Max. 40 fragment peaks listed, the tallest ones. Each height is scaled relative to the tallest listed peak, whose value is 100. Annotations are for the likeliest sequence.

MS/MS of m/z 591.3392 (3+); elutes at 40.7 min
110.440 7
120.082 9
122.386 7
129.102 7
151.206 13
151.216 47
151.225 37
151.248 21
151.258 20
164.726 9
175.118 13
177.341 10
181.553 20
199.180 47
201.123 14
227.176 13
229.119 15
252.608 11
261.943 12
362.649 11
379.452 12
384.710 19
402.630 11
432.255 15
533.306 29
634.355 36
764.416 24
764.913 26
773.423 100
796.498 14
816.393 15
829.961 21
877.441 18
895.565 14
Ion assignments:
- y1, 175.118
- a2, 199.180
- internal LS, 201.123
- b2, 227.176
- y4, 432.255
- y5, 533.306
- y6, 634.355
- y14-H2O++, 764.416
- y14-NH3++, 764.913
- y14++, 773.423
- b7, 796.498
- y15++, 829.961
- y8, 877.441
- b8, 895.565
Best candidate: IINSRVLVDQTTGLSR
How sure: almost certain, 99%
Mods: none
Share of listed intensity explained: 55%
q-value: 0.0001
Order not shown by the fragments: N3-L7, D9-Q10, G13-S15

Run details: The sample is from Homo sapiens. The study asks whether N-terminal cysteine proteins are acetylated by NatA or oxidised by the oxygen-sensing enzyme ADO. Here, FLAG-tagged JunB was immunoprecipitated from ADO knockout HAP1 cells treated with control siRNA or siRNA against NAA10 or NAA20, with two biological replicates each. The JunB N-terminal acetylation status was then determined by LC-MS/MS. Sample conditions: strain: HAP1; material: cells; genotype: ADO knockout, transfected with JUNB-FLAG plasmid; health: chronic myelogenous leukemia derived cell line; treatment: non-targeting control siRNA; dose: 25 nM siRNA; medium: IMDM; extract: JUNB-FLAG immunoprecipitation (Flag-Trap), Arg-C digest. Instrument: Orbitrap Eclipse; fragmentation: HCD.